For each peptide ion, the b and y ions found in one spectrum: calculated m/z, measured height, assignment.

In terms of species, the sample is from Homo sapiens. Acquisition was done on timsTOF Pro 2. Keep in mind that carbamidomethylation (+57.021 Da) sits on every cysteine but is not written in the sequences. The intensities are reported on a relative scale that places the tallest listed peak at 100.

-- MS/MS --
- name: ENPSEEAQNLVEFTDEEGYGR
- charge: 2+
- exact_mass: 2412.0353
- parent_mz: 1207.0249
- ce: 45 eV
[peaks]
395.204=55 y3;
428.178=38 b4;
452.225=63 y4;
557.220=28 b5;
581.268=63 y5;
686.263=32 b6;
710.310=67 y6;
757.300=71 b7;
825.337=67 y7;
885.358=100 b8;
926.385=29 y8;
999.401=32 b9;
1073.453=32 y9;
1112.485=33 b10;
1202.496=14 y10;
1211.554=47 b11;
1301.564=28 y11;
1528.691=33 y13;
1588.713=36 b14

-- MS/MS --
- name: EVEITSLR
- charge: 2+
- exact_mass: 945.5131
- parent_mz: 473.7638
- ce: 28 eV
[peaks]
288.203=7 y2;
358.161=22 b3;
375.235=27 y3;
471.245=5 b4;
476.283=100 y4;
572.293=31 b5;
589.367=35 y5;
718.409=47 y6;
817.478=12 y7

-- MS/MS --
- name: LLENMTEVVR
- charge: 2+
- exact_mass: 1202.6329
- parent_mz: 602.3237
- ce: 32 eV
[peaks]
227.175=25 b2;
274.187=25 y2;
356.218=23 b3;
373.256=38 y3;
470.261=5 b4;
502.298=40 y4;
603.346=88 y5;
734.387=45 y6;
831.392=12 b7;
848.429=100 y7;
977.472=64 y8;
1090.556=11 y9

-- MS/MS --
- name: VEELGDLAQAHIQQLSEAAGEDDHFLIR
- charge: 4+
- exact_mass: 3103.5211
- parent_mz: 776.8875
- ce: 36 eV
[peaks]
229.118=85 b2;
343.211=100 y5^2;
358.161=95 b3;
401.287=43 y3;
458.238=98 y7^2;
471.245=63 b4;
522.759=73 y8^2;
548.355=18 y4;
586.788=87 y10^2;
622.307=75 y11^2;
643.293=38 b6;
685.414=62 y5;
686.828=92 y12^2;
730.344=18 y13^2;
756.377=18 b7;
823.431=73 b15^2;
827.415=70 b8;
915.468=60 y7;
971.487=60 y17^2;
1040.016=98 y18^2;
1101.532=35 y9;
1139.564=40 y20^2;
1172.569=47 y10

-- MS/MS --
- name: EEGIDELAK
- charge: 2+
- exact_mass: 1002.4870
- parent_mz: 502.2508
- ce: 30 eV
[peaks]
218.150=14 y2;
259.092=18 b2;
316.114=5 b3;
331.234=24 y3;
429.198=20 b4;
460.277=25 y4;
544.225=23 b5;
575.304=100 y5;
688.388=16 y6;
745.409=49 y7;
786.352=2 b7;
874.452=10 y8

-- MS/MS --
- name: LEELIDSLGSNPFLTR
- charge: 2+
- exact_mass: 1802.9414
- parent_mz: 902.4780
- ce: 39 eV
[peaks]
243.134=67 b2;
276.167=36 y2;
372.177=65 b3;
389.251=36 y3;
485.261=100 b4;
536.319=23 y4;
598.345=43 b5;
633.372=34 y5;
713.372=23 b6;
747.415=16 y6;
800.404=13 b7;
834.447=48 y7;
891.468=78 y8;
913.488=43 b8;
970.509=25 b9;
1004.552=11 y9;
1057.541=21 b10;
1091.584=12 y10;
1206.611=25 y11;
1319.695=46 y12;
1432.779=48 y13

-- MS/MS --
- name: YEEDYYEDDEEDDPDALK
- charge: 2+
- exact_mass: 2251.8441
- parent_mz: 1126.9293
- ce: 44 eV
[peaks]
260.197=44 y2;
293.113=86 b2;
331.234=26 y3;
422.156=67 b3;
446.261=77 y4;
537.183=38 b4;
543.314=100 y5;
658.341=80 y6;
700.246=62 b5;
773.368=43 y7;
863.309=31 b6;
902.410=28 y8;
992.352=11 b7;
1031.453=13 y9;
1146.480=14 y10;
1222.406=11 b9;
1261.507=50 y11;
1390.549=26 y12

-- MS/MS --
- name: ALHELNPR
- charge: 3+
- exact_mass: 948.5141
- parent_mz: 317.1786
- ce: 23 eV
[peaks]
272.172=100 y2;
322.187=78 b3;
383.204=50 y6^2;
386.215=82 y3;
451.230=69 b4;
499.299=61 y4;
564.314=15 b5;
628.341=100 y5;
678.357=57 b6

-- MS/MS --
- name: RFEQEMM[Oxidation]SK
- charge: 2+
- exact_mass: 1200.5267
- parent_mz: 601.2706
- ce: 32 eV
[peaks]
234.145=53 y2;
304.177=100 b2;
381.180=84 y3;
433.219=93 b3;
561.278=75 b4;
641.263=38 y5;
690.321=40 b5;
769.322=71 y6;
821.361=42 b6;
898.365=18 y7;
968.396=42 b7;
1045.433=65 y8

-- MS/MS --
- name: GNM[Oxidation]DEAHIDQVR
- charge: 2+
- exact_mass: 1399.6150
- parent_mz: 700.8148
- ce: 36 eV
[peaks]
274.187=47 y2;
319.107=20 b3;
402.246=77 y3;
434.134=77 b4;
517.273=100 y4;
563.177=68 b5;
630.357=92 y5;
767.416=83 y6;
771.273=38 b7;
838.453=36 y7;
884.357=39 b8;
967.496=68 y8;
1082.522=18 y9

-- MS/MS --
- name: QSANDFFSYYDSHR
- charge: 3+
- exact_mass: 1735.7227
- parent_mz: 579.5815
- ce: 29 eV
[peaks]
312.178=31 y2;
339.154=38 y5^2;
399.210=26 y3;
401.178=31 b4;
464.201=29 y7^2;
514.237=100 y4;
516.205=7 b5;
537.736=41 y8^2;
663.273=23 b6;
677.300=84 y5;
725.805=7 y11^2;
761.323=7 y12^2;
804.839=24 y13^2;
840.363=64 y6;
897.374=24 b8;
927.396=44 y7;
1074.464=17 y8

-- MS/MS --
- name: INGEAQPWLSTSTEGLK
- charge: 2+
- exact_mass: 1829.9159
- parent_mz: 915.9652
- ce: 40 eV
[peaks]
228.134=67 b2;
285.156=14 b3;
317.218=34 y3;
414.198=66 b4;
485.235=100 b5;
547.309=41 y5;
613.294=61 b6;
634.341=29 y6;
710.347=60 b7;
735.388=39 y7;
822.420=99 y8;
896.426=30 b8;
935.504=30 y9;
1009.510=20 b9;
1218.636=16 y11;
1346.695=33 y12

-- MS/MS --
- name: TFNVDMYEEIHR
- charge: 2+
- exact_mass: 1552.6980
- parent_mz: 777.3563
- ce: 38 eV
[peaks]
249.123=39 b2;
312.178=7 y2;
363.166=40 b3;
425.262=14 y3;
462.235=34 b4;
554.305=34 y4;
577.262=27 b5;
683.347=42 y5;
708.302=7 b6;
846.410=100 y6;
977.451=40 y7;
1092.478=47 y8;
1191.546=8 y9;
1305.589=14 y10